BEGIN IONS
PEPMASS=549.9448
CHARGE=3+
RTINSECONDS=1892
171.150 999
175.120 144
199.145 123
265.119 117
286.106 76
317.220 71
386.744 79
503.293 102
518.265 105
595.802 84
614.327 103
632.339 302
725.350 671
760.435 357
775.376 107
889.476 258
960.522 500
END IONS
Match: VVGSDTEAEKESIQR (0.99)
Formula: C67H114N20O28
Monoisotopic mass: 1646.8111 Da
Precursor error: +0.9 ppm
From protein: ABC transporter (THAPSDRAFT_261690, B8BX45)
Measured neutral mass: 1646.813 Da
Annotation: 171.15 a2, 175.12 y1, 199.15 b2, 503.29 y4, 595.80 y10(2+), 614.33 y5-H2O, 632.34 y5, 725.35 y13(2+), 760.44 y6, 889.48 y7, 960.52 y8

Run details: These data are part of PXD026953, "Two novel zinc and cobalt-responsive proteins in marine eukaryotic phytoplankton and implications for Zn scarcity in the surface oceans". Log-phase biomass pooled from duplicate cultures; SDS/HEPES lysis, DTT/iodoacetamide, magnetic bead (SP3-like) cleanup, overnight trypsin digestion; reverse-phase LC-MS/MS on a Q Exactive, technical triplicate injections, spectral counting. Recorded for this sample: organism: Thalassiosira pseudonana; strain: CCMP1335; material: whole cells; treatment: cobalt added (no zinc); time: log phase; medium: EDTA-buffered trace metal seawater medium. Protease for the digest: trypsin. Acquisition was done on Q Exactive.